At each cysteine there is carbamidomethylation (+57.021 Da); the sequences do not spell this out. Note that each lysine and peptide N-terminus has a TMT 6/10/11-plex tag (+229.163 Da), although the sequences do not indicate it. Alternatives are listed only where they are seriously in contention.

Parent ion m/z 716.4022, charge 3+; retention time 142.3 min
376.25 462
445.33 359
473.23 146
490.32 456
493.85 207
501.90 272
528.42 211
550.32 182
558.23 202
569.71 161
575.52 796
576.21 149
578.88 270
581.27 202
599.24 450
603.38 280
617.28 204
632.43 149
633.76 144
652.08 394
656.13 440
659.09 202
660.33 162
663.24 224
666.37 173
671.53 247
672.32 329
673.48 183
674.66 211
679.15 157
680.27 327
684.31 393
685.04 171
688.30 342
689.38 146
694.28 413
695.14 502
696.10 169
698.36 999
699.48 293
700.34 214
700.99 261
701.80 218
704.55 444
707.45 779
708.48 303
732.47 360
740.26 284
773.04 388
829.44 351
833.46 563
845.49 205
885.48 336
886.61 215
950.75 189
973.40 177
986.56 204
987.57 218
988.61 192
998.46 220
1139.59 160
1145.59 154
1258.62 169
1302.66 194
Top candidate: LEEAGGVTSTQIELNK
Reliability: high, 99%
Formula: C87[13C]8H161N21[15N]2O32; Theoretical neutral mass: 2146.1887 Da; Error: -1.8 ppm; Bonds covered: 8 of 15; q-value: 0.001; Source protein: Myosin-3 (Myh3, P13541); Location: 1151-1166; Protein's organism: Mus musculus; Measured neutral mass: 2146.185 Da; Stretches of unproven order: L1-A4, G5-V7, S9-Q11
Assigned peaks: {"y1": 376.25, "y2": 490.32, "b8++": 493.85, "b9-H2O++": 528.42, "b10-H2O++": 578.88, "y8++": 581.27, "y3": 603.38, "b11++": 652.08, "b4": 672.32, "b4 iso1": 673.48, "y11-H2O++": 700.99, "y4": 732.47, "b13++": 773.04, "b14++": 829.44, "y5": 845.49, "b7": 885.48, "b8": 986.56, "b11": 1302.66}

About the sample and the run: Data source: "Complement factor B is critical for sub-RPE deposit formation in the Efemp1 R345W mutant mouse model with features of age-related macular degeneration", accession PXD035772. Species sampled: Mus musculus. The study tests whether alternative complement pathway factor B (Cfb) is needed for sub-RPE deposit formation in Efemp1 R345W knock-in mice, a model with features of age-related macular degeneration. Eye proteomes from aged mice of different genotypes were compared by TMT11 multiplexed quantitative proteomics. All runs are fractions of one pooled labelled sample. The digest was prepared with trypsin. Recorded with CID fragmentation (instrument: Orbitrap Fusion Lumos). The fragment scans are low resolution (about ±0.5 m/z).